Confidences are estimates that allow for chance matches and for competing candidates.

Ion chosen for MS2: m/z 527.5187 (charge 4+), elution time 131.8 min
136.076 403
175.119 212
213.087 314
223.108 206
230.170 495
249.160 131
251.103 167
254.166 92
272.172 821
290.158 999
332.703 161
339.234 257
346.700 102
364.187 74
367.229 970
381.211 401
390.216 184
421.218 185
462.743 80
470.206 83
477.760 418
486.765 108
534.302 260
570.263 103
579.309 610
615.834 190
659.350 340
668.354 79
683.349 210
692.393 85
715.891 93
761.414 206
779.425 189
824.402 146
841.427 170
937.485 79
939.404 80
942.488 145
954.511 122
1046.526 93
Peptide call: [+229.1629]-HPDISYILGTEGRS[+79.9663]PR
Confidence: 95%
Modified residues: a TMT 6/10/11-plex tag on the N-terminus and phosphorylation on S14
Molecular formula: C86[13C]4H145N25[15N]O30P
Calculated monoisotopic mass: 2106.0462 Da
Intensity explained: 88%
Bonds covered: 8 of 15
Organism: Mus musculus
Precursor neutral mass: 2106.046 Da
Peaks accounted for: 136.076: immonium Y; 175.119: y1; 213.087: internal PD; 223.108: internal SY-CO; 230.170: cleaved tag; 251.103: internal SY; 272.172: y2; 290.158: b3(2+); 339.234: a1; 346.700: b4(2+); 364.187: internal ISY; 367.229: b1; 381.211: b5-H2O(2+); 390.216: b5(2+); 421.218: y8-H3PO4(2+); 462.743: b6-H2O(2+); 470.206: y8(2+); 477.760: y9-H3PO4(2+); 534.302: y10-H3PO4(2+); 579.309: b3; 615.834: y11-H3PO4(2+); 659.350: y12-H3PO4(2+); 692.393: b4; 715.891: y13-H3PO4(2+); 761.414: b5-H2O; 779.425: b5; 841.427: y8-H3PO4; 939.404: y8; 942.488: b6; 954.511: y9-H3PO4

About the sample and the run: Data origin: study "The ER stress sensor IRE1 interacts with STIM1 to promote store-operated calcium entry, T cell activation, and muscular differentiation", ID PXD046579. The biological source of the sample is Mus musculus. Sample conditions: strain: mouse embryonic fibroblasts; material: cells; medium: 25 mM glucose medium; extract: Fe-NTA phosphopeptide enrichment; mixed genotypes: IRE1 knockout and IRE1 knockout with IRE1-HA re-expression. The digest was prepared with trypsin. The mass spectrometer used was Orbitrap Fusion Lumos, with HCD as the fragmentation method.